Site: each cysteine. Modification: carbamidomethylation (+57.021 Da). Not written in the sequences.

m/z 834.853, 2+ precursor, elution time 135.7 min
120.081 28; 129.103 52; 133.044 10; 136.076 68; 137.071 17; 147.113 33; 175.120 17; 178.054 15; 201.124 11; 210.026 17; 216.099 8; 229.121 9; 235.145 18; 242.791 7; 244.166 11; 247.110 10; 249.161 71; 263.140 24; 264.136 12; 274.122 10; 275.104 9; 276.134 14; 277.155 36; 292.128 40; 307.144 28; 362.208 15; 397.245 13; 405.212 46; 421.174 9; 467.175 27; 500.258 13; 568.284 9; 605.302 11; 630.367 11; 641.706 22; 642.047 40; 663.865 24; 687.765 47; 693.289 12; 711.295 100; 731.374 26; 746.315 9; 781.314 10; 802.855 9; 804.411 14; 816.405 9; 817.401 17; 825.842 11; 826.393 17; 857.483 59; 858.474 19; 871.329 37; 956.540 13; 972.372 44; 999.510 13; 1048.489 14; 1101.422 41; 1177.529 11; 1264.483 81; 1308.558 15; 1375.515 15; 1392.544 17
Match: LYQYETCPFCCK - secure, 99%
PTMs: only the fixed ones; Explained intensity: 58%; Backbone bonds with an ion: 9 of 11; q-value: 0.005; Organism: Caenorhabditis elegans; Precursor neutral mass: 1667.691 Da; Residues the ladder does not order: L1-Y2, P8-F9
Marked peaks: 147.113 = y1 | 307.144 = y2 | 467.175 = y3 | 711.295 = y5 | 871.329 = y6 | 972.372 = y7 | 1101.422 = y8 | 1264.483 = y9 | 1392.544 = y10 | 277.155 = b2 | 405.212 = b3 | 568.284 = b4 | 129.103 = y1-H2O | 1375.515 = y10-NH3 | 687.765 = y10-H2O^2 | 249.161 = a2 | 825.842 = prec-H2O^2 | 264.136 = int(YQ-CO) | 292.128 = int(YQ) | 421.174 = int(QYE) | 120.081 = Imm-F | 133.044 = Imm-C(cam) | 136.076 = Imm-Y

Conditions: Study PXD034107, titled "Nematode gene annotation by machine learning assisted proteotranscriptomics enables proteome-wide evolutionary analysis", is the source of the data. Taxonomy: Caenorhabditis elegans. Proteolytic enzyme: trypsin. Mass spectrometer Q Exactive, fragmentation HCD.